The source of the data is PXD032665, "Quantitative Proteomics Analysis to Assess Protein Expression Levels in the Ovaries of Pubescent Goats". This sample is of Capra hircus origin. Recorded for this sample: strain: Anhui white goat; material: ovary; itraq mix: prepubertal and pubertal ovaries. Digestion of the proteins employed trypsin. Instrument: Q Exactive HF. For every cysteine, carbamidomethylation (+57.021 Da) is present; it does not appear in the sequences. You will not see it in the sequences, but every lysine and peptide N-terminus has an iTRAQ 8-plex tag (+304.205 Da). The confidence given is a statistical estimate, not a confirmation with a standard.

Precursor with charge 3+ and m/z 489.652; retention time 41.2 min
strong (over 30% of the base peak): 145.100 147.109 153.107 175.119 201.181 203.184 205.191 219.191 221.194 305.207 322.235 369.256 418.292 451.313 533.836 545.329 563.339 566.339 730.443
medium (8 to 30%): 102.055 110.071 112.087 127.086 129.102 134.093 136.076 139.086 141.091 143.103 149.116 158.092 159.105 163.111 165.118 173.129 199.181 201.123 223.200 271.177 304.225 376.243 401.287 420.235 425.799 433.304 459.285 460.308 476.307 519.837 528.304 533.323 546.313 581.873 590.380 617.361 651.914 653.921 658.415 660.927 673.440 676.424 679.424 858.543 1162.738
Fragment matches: 175.119: y1 +R | 401.287: y3 +LL | 617.361: y5 +SE | 730.443: y6 +L | 369.256: b1++ +K | 425.799: b2++ +L | 533.836: b4++ +SE | 590.380: b5++ +L | 158.092: y1-NH3 | 271.177: y2-NH3 | 460.308: b3-H2O++ | 1162.738: b5-NH3 | 581.873: b5-NH3++ | 102.055: E immonium | 112.087: R-NH3 immonium
Candidate: KLSELLR, probability 95%
Modifications: only the fixed ones
Molecular formula: C52[13C]14H119N17[15N]2O17
Calculated mass: 1465.9442 Da
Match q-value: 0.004
Precursor neutral mass: 1465.934 Da
Residues the ladder does not order: S3-E4